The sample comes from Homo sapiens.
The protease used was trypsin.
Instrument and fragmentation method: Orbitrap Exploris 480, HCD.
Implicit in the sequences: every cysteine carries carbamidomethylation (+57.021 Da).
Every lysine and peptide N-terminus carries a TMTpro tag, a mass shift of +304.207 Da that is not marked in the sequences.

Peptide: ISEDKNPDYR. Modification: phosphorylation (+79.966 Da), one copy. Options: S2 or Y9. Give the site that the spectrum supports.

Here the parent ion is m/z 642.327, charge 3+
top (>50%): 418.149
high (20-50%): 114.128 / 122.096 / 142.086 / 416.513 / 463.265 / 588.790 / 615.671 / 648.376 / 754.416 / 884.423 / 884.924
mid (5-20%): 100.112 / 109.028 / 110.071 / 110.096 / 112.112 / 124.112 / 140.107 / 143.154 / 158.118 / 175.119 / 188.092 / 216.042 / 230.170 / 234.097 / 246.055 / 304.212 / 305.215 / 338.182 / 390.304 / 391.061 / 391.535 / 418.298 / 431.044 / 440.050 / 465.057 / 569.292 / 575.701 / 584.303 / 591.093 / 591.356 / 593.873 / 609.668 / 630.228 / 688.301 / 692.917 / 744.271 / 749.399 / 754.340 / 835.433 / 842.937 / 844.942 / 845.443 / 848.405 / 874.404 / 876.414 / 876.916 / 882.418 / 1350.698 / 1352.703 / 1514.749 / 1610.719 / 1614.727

The modified residue is Y9: ISEDKNPDY(ph)R. The ions y2 at 418.149, b6²⁺ at 648.376 and b8²⁺ at 754.416 fit Y9 and not S2.

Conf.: near certain
Fragment ions:
- y2, 418.15
- b8²⁺, 754.42
- b6²⁺, 648.38
- y6²⁺, 588.79
- b4, 749.40
- y1, 175.12
- b1, 418.30
- y4, 630.23
- whole tag, 305.22
- a1, 390.30
- imm Y(ph), 216.04
- y9²⁺, 754.34
- precursor-H3PO4³⁺, 609.67
- b5²⁺, 591.36
- y5, 744.27